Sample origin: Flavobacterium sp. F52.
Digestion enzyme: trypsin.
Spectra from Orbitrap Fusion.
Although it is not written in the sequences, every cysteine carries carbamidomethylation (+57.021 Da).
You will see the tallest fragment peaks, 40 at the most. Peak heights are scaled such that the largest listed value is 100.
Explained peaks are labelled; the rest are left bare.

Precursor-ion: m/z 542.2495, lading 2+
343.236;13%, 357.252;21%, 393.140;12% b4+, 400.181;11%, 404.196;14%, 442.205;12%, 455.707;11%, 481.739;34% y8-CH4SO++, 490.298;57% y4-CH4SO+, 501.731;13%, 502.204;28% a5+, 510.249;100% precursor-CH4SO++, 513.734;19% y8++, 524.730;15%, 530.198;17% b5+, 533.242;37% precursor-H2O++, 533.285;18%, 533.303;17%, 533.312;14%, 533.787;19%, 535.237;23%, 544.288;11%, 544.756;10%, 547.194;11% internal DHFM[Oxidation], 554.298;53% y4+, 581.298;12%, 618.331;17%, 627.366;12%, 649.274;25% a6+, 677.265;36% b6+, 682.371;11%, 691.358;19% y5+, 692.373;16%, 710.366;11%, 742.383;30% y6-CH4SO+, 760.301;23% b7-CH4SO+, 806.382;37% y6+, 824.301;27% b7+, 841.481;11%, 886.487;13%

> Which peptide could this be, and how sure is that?
  GGYDHFM[Oxidation]LK: confident, 99%

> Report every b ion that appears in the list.
b4, b5, b6 and b7.

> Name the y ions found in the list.
y4, y5, y6 and y8.